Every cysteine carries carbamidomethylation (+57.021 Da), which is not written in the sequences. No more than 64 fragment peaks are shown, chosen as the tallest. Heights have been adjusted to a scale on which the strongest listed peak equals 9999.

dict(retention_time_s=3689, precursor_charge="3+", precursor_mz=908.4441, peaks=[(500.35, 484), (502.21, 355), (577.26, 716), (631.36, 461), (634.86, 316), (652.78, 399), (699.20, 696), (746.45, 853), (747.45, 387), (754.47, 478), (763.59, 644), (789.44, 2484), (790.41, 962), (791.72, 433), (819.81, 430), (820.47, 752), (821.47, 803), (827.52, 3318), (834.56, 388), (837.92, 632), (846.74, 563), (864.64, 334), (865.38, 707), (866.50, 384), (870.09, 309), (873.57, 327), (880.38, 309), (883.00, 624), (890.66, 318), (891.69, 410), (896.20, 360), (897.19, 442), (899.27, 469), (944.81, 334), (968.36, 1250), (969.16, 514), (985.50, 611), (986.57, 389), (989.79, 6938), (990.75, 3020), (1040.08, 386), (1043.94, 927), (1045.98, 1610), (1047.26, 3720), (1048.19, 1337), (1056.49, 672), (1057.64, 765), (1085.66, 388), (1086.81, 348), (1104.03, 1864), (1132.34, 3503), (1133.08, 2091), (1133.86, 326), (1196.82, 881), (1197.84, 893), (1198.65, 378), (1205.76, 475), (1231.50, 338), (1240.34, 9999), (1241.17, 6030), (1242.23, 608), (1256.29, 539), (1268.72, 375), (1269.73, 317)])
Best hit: MISEGLDPELLEKPDAPVPN(deam)GESER
Probability: 0.95
Competing matches: none
Modified residues: deamidation on N20
Chemical formula: C116H187N29O44S
Monoisotopic mass: 2722.3007 Da
Precursor error: +3.6 ppm
Cleavages seen: 13 of 24
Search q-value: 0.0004
Neutral mass: 2722.310 Da
Fragment ions:
577.26  y5
789.44  y7
985.50  y9
1056.49  y10
1268.72  y12
634.86  y12++
763.59  y14++
989.79  y18++
1047.26  y19++
1104.03  y20++
1132.34  y21++
1196.82  y22++
1240.34  y23++
827.52  y23+++
631.36  b6
746.45  b7
1085.66  b10
834.56  b15++
870.09  b16++
821.47  y23-H2O+++ or y23-NH3+++
968.36  b18++ or y9-NH3
747.45  b7 M+1
790.41  y7 M+1
986.57  y9 M+1
1269.73  y12 M+1

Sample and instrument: Origin (species): Mus musculus. Sample details: run type: fraction series; material: brain; extract: whole proteome, in-gel tryptic digest; fraction: 10. Protease used: trypsin. Which instrument and fragmentation? LTQ Orbitrap and CID. MS2 resolution: low (0.5 m/z tolerance).